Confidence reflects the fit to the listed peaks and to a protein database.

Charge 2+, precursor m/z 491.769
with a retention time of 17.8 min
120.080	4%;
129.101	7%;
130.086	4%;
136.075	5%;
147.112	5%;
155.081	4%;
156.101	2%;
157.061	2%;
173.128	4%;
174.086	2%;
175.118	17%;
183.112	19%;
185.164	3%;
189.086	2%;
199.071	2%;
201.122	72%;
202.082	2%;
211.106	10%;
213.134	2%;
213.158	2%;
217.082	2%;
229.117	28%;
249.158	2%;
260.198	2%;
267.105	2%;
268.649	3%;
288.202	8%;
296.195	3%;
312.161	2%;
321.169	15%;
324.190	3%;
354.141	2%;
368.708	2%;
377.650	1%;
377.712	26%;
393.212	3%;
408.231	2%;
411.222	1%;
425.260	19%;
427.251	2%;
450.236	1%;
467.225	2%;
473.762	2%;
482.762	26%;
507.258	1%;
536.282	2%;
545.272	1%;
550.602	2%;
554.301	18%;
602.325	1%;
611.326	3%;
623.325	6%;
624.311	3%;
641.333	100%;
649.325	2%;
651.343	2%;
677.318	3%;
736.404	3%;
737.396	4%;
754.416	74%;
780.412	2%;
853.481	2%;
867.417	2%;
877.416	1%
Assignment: EVISEHIR 99%
PTMs: none | Formula: C42H71N13O14 | Matched intensity: 83% | Bond coverage: 7 of 7 | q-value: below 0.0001 | Protein: Proteasome component Ecm29 N-terminal domain-containing protein (ecps-1, Q18983) | Location: 473-480 | Measured neutral mass: 981.523 Da | Order not shown by the fragments: none
Peak assignments: [(175.118, "y1"), (185.164, "int(VI-CO)"), (189.086, "int(SE-CO)"), (199.071, "int(SE-H2O)"), (201.122, "a2"), (211.106, "b2-H2O"), (213.158, "int(VI)"), (217.082, "int(SE)"), (229.117, "b2"), (267.105, "int(EH)"), (268.649, "y4-H2O++"), (288.202, "y2"), (312.161, "y5-H2O++"), (321.169, "y5++"), (324.190, "b3-H2O"), (354.141, "int(SEH)"), (368.708, "y6-H2O++"), (377.712, "y6++"), (408.231, "y3-NH3"), (411.222, "b4-H2O"), (425.260, "y3"), (467.225, "int(ISEH)"), (482.762, "precursor-H2O++"), (554.301, "y4"), (623.325, "y5-H2O"), (624.311, "y5-NH3"), (641.333, "y5"), (677.318, "b6-H2O"), (736.404, "y6-H2O"), (737.396, "y6-NH3"), (754.416, "y6"), (853.481, "y7")]

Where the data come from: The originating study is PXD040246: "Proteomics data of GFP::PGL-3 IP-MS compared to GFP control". The sample was sourced from Caenorhabditis elegans. Conditions of this sample: material: embryos; treatment: heat stress (26 °C); extract: GFP-Trap immunoprecipitation. The digesting enzyme was trypsin. Instrument = Orbitrap Exploris 480; fragmentation = HCD.